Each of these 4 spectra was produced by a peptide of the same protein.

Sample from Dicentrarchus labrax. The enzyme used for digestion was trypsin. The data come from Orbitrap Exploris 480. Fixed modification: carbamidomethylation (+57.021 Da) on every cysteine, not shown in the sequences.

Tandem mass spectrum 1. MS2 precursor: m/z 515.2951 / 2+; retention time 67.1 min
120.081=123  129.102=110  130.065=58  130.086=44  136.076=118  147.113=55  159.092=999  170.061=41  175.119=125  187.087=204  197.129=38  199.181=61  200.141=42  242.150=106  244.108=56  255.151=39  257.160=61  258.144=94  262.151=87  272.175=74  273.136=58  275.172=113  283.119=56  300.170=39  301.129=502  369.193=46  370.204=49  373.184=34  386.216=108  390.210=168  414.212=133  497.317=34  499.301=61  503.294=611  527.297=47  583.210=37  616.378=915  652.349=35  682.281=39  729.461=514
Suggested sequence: GGWLLIQSR
Conf.: 99%
Explained peaks: y1 = 175.119, y2 = 262.151, y3 = 390.210, y4 = 503.294, y5 = 616.378, y6 = 729.461, b3 = 301.129, b4 = 414.212, b5 = 527.297, y3-NH3 = 373.184, b3-H2O = 283.119, a3 = 273.136, a4 = 386.216, a5 = 499.301, int. IQ = 242.150, int. GW = 244.108, int. WL-CO = 272.175, int. WL = 300.170, immonium W = 159.092

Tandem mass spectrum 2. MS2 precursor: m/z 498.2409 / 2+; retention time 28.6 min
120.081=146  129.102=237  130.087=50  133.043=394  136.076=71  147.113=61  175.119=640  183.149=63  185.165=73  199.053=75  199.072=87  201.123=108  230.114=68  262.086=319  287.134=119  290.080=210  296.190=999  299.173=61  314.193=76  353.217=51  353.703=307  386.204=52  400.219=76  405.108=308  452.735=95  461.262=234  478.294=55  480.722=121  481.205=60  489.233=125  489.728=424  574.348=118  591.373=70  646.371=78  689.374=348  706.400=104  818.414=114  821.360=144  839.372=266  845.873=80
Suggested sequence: CEDIFRR
Conf.: 95%
Explained peaks: y1 = 175.119, y4 = 591.373, y4++ = 296.190, y5 = 706.400, y5++ = 353.703, b2 = 290.080, b3 = 405.108, b6 = 821.360, y2-NH3 = 314.193, y3-NH3 = 461.262, y4-NH3 = 574.348, y5-NH3 = 689.374, y6-NH3 = 818.414, a1 = 133.043, a2 = 262.086, parent-H2O++ = 489.233, parent-NH3++ = 489.728, immonium F = 120.081

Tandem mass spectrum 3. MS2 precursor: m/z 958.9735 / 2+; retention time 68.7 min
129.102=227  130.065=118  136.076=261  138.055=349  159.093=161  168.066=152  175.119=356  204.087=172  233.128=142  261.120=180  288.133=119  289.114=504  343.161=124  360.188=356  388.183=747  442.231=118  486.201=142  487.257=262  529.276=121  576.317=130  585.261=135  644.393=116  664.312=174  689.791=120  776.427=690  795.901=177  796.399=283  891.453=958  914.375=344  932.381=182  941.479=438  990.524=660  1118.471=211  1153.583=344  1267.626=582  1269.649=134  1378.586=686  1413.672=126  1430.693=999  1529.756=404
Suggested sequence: SSNVVYNYVN[+0.9840]SISNSLR
Conf.: 99%
Explained peaks: y1 = 175.119, y5 = 576.317, y7 = 776.427, y8 = 891.453, y9 = 990.524, y10 = 1153.583, y11 = 1267.626, y12 = 1430.693, y13 = 1529.756, b3 = 289.114, b4 = 388.183, b5 = 487.257, y12-NH3 = 1413.672, a3 = 261.120, a4 = 360.188, immonium Y = 136.076

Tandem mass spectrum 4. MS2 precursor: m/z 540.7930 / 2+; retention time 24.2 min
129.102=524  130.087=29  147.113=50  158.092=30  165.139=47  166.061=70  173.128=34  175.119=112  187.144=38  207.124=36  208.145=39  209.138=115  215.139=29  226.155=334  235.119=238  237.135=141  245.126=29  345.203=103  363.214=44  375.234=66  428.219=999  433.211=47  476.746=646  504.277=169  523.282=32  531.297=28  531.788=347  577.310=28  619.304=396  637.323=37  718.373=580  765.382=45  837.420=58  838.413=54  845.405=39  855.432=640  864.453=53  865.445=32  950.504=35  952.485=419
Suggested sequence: KPHVDELSR
Conf.: 99%
Explained peaks: y1 = 175.119, y3 = 375.234, y4 = 504.277, y5 = 619.304, y6 = 718.373, y7 = 855.432, y7++ = 428.219, y8 = 952.485, y8++ = 476.746, b2 = 226.155, b3 = 363.214, b5 = 577.310, y1-NH3 = 158.092, y2-NH3 = 245.126, y7-H2O = 837.420, y7-NH3 = 838.413, b2-H2O = 208.145, b3-H2O = 345.203, parent-H2O++ = 531.788, int. PH-CO = 207.124, int. HV-CO = 209.138, int. PH = 235.119, int. HV = 237.135

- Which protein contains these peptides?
  Fibrinogen beta chain (fgb, A0A8C4DSN1).

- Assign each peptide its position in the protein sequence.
  KPHVDELSR (134-142), SSNVVYNYVNSISNSLR (143-159), CEDIFRR (244-250), GGWLLIQSR (280-288).

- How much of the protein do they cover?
  42/493 residues (9%).